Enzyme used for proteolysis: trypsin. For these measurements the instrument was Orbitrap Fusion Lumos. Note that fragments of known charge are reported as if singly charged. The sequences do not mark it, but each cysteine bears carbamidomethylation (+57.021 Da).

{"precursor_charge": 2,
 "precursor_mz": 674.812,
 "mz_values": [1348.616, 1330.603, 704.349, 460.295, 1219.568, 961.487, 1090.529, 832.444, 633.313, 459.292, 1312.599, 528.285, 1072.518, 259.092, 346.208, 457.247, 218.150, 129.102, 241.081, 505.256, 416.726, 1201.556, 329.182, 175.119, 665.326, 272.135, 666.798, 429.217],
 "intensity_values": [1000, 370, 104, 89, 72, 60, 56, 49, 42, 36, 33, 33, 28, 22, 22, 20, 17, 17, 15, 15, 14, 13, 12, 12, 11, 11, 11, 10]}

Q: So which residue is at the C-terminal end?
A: Arginine [R].

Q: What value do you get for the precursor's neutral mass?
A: 1347.609 Da, calculated as (m/z − 1.00728) × 2.

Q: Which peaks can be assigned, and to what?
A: 175.119 -> y(1); 241.081 -> b(2)-H2O; 259.092 -> b(2); 329.182 -> int(EKA); 416.726 -> y(7)²⁺; 505.256 -> y(4); 633.313 -> y(5); 704.349 -> y(6); 832.444 -> y(7); 961.487 -> y(8); 1072.518 -> y(9)-H2O; 1090.529 -> y(9); 1201.556 -> y(10)-H2O; 1219.568 -> y(10); 1348.616 -> p

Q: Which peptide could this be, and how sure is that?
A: EEEEKAQQMAR
Confidence: 99%

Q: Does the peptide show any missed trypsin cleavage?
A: The count is 1, after K5.

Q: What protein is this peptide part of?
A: Hematopoietic lineage cell-specific protein (Hcls1, P49710), residues 253 to 263.